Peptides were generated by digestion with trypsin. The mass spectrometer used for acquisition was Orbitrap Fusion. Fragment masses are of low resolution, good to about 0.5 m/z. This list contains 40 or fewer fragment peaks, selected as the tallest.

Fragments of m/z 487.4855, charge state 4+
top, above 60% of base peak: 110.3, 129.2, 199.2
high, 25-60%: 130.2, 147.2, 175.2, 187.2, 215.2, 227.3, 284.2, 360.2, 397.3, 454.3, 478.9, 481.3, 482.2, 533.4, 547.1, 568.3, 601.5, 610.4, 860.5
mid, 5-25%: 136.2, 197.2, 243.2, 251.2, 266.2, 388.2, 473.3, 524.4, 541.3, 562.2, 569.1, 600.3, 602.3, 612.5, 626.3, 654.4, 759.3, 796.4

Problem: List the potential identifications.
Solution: LLEEM(ox)IHHC(cam)AANDIHK 99%

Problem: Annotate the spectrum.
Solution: 110.3 is immonium H; 129.2 is y1-H2O; 147.2 is y1; 199.2 is a2; 227.3 is b2; 266.2 is y2-H2O; 284.2 is y2; 397.3 is y3; 524.4 is y9-H2O²⁺; 533.4 is y9²⁺; 626.3 is y5; 796.4 is y13²⁺

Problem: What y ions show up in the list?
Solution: y1, y2, y3, y5, y9 and y13.

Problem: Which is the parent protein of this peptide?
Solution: Replication factor C subunit 2 (RfC4, P53034, Drosophila melanogaster), residues 242 to 257.

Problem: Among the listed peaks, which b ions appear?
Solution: b2.